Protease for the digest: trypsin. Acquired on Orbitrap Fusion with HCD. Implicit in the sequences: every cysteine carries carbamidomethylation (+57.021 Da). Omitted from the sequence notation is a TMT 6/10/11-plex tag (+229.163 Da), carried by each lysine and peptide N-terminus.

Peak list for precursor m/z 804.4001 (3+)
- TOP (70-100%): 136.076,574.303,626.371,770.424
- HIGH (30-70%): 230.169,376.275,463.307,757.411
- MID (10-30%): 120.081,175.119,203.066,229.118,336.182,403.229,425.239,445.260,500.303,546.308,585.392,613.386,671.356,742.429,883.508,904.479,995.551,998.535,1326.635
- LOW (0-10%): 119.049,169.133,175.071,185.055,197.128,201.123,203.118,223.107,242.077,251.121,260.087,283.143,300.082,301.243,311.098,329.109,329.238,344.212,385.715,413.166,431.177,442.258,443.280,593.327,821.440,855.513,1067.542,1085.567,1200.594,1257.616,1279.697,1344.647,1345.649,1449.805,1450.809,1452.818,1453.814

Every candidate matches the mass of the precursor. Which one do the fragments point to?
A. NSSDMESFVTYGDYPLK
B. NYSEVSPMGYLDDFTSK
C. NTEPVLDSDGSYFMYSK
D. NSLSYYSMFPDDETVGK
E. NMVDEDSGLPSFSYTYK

C, sequence NTEPVLDSDGSYFMYSK.

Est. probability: 99%
Fragment matches:
376.28 → y1
463.31 → y2
626.37 → y3
757.41 → y4
904.48 → y5
1067.54 → y6
344.21 → b1
445.26 → b2
574.30 → b3
671.36 → b4
770.42 → b5
883.51 → b6
998.54 → b7
1085.57 → b8
1200.59 → b9
1257.62 → b10
1344.65 → b11
546.31 → a3
742.43 → a5
855.51 → a6
169.13 → int(PV-28)
175.07 → int(DS-28)
185.06 → int(DS-18)
197.13 → int(PV)
201.12 → int(LD-28)
203.07 → int(DS)
229.12 → int(LD)
242.08 → int(SDG-18)
260.09 → int(SDG)
425.24 → int(PVLD)
431.18 → int(LDSD)
120.08 → imm(F)
136.08 → imm(Y)
230.17 → whole tag
1345.65 → b11 isotope